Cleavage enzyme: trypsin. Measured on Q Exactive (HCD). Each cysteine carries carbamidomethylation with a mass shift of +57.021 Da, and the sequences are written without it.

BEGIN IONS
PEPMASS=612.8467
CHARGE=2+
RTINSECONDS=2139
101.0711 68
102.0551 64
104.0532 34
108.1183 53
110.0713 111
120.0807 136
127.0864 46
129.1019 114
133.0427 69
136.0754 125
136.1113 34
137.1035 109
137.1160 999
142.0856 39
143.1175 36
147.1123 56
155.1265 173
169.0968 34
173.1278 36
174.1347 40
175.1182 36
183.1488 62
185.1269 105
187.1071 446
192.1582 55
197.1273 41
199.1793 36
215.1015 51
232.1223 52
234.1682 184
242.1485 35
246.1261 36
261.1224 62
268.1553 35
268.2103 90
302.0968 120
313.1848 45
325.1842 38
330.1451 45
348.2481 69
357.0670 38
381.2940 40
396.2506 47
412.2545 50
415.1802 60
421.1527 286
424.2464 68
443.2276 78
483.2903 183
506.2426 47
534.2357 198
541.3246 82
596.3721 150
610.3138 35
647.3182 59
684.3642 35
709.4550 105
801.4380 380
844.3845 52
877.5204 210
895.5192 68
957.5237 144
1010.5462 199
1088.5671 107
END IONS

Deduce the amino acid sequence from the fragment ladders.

A neutral mass of 1223.679 Da follows from the precursor at m/z 612.8467 with charge 2+.

The y series is read from the C-terminus and starts from water plus a proton (19.018):
y1 155.1265: +136.1087 = K(+8.01)
y2 268.2103: +113.0838 = L/I
y3 381.2940: +113.0837 = L/I
y4 541.3246: +160.0306 = C(+57.02)
y6 801.4380: +260.1134 = a gap that could be L/I + M(+15.99), or P + Y
y ion 957.5237: +156.0857 = a gap that could be R, or G + V
y ion 1088.5671: +131.0434 = M
MH+ minus the last y ion: 136.12 = K(+8.01)

From the N-terminus, the b series, with one proton (1.007) as its origin:
b ion 268.1553: +267.1480 = a stretch of undetermined residues
b ion 424.2464: +156.0911 = a gap that could be R, or G + V
b ion 684.3642: +260.1178 = a gap that could be L/I + M(+15.99), or P + Y
b ion 844.3845: +160.0203 = C(+57.02)
Beyond the last b ion, up to the whole peptide (MH+, less water): 362.29 = a stretch of undetermined residues

These steps get as far as K(+8)M{156.0911}{260.1178}CLLK(+8), leaving the gaps open. L = Leu or Ile.

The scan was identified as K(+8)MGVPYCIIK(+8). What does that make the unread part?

GV weighs 156.090, for the gap of 156.0911.
PY weighs 260.116, for the gap of 260.1178.
Calculated mass 1223.674 Da; observed 1223.679 Da.

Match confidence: confident, 99%
Marked peaks:
ion	m/z
y(1)-H2O	137.1160
y(6)	801.4380
int. PYC	421.1527
int. PYCI	534.2357
y(1)	155.1265
y(8)	957.5237
immonium Y	136.0754
y(9)	1088.5671
y(2)	268.2103
y(4)	541.3246
immonium C(cam)	133.0427
b(4)	424.2464
int. PYCII	647.3182
b(7)	844.3845
a(4)	396.2506
y(3)	381.2940
b(2)	268.1553
b(6)	684.3642
immonium M	104.0532